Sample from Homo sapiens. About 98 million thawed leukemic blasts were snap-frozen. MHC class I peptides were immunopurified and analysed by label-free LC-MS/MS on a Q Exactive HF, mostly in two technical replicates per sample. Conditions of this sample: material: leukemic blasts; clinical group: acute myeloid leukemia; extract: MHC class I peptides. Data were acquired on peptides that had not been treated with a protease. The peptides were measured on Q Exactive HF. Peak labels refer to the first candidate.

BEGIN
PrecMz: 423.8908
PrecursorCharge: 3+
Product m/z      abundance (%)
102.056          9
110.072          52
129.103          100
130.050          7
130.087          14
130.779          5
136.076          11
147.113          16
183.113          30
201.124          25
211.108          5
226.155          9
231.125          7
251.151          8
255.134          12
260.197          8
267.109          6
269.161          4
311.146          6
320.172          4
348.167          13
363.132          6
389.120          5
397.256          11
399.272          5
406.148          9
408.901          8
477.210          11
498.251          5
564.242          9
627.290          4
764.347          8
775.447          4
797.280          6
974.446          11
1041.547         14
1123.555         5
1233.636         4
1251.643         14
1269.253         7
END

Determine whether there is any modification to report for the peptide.
Negative.

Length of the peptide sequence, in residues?
Residue count: 10.

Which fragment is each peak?
m/z 102.06: a1
m/z 110.07: immonium H
m/z 129.10: y1-H2O
m/z 130.09: y1-NH3
m/z 136.08: immonium Y
m/z 147.11: y1
m/z 201.12: a2
m/z 211.11: b2-H2O
m/z 251.15: int HL
m/z 260.20: y2
m/z 267.11: int HE
m/z 348.17: b3-H2O
m/z 397.26: y3
m/z 477.21: b4-H2O
m/z 564.24: b5-H2O
m/z 775.45: y6
m/z 1041.55: y8
m/z 1123.56: b9

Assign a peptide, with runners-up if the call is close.
1) EVHESYKHLK | very strong